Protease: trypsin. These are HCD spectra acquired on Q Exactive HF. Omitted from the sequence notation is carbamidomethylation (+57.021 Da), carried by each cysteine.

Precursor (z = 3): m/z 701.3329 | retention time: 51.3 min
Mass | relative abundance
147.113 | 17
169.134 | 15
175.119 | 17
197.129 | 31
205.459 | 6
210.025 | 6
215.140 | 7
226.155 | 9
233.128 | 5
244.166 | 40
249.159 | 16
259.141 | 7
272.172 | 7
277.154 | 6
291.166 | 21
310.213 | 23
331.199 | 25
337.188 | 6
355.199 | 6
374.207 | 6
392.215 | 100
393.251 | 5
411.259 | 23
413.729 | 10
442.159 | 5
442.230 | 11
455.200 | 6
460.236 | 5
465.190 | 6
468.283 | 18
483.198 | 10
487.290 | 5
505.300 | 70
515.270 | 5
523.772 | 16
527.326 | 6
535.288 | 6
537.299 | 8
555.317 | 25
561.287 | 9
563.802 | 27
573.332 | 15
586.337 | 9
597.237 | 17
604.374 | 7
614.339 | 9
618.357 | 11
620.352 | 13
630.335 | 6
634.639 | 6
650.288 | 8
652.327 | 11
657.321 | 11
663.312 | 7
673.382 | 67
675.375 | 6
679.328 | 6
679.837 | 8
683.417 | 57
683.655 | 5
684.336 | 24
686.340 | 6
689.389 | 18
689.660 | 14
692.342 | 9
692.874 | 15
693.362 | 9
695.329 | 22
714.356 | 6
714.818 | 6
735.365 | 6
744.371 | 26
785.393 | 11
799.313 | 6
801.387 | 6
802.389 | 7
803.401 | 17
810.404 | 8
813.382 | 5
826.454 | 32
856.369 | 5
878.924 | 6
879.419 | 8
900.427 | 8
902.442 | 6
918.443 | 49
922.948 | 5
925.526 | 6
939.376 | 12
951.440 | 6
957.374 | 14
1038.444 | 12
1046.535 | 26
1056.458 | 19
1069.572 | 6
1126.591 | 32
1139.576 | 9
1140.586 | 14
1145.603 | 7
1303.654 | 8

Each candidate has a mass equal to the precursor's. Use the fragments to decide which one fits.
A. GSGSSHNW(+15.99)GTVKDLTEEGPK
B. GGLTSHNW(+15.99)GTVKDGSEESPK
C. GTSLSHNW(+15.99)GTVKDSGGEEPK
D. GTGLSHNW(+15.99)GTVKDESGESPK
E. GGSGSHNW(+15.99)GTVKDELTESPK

Answer: E

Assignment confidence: very likely, 90%
Ions assigned: 147.11 y1, 226.16 y2-H2O, 244.17 y2, 331.20 y3, 442.23 y4-H2O, 455.20 a6, 460.24 y4, 465.19 b6-H2O, 483.20 b6, 523.77 y9^2, 561.29 y5, 597.24 b7, 650.29 b13^2, 663.31 y18^3, 695.33 parent-H2O^3, 714.82 b14^2, 744.37 y13-H2O^2, 785.39 y7-H2O, 799.31 b8, 801.39 y14-H2O^2, 803.40 y7, 810.40 y14^2, 878.92 y15^2, 879.42 y15^2 13C, 900.43 y8-H2O, 918.44 y8, 939.38 b10-H2O, 957.37 b10, 1038.44 b11-H2O, 1046.54 y9, 1056.46 b11, 1145.60 y10, 1303.65 y12